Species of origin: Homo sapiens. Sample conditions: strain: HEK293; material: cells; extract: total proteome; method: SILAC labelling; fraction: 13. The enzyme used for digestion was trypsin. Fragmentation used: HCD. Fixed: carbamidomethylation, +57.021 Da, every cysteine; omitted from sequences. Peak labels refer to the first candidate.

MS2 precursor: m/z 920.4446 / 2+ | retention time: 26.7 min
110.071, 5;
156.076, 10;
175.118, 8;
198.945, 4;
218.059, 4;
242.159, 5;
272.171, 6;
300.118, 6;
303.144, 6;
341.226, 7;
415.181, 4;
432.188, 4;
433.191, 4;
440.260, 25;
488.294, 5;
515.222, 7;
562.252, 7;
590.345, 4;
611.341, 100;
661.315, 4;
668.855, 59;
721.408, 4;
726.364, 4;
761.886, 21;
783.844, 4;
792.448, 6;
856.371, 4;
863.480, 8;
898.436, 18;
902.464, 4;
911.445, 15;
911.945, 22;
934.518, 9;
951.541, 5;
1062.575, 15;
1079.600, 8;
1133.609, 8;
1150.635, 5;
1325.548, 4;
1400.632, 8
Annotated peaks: 175.118 [y1] | 272.171 [y2] | 440.260 [y4] | 951.541 [y10] | 1079.600 [y12] | 1150.635 [y13] | 611.341 [y14(2+)] | 668.855 [y15(2+)] | 726.364 [y16(2+)] | 761.886 [y17(2+)] | 1400.632 [b16] | 721.408 [y7-17] | 792.448 [y8-17] | 863.480 [y9-17] | 934.518 [y10-17] | 1062.575 [y12-17] | 1133.609 [y13-17] | 300.118 [b3-18] | 911.445 [precursor-18(2+)] | 911.945 [precursor-18(2+) 13C]
First choice: TSEADDAAGAAAAAARPAPR - 0.99
Modified residues: none; Chemical formula: C74H122N26O29; Calculated mass: 1838.8871 Da; Precursor error: -6.8 ppm; Backbone bonds with an ion: 10 of 19; From protein: Junction-mediating and -regulatory protein (JMY, Q8N9B5); Location: 154-173; Protein's organism: Homo sapiens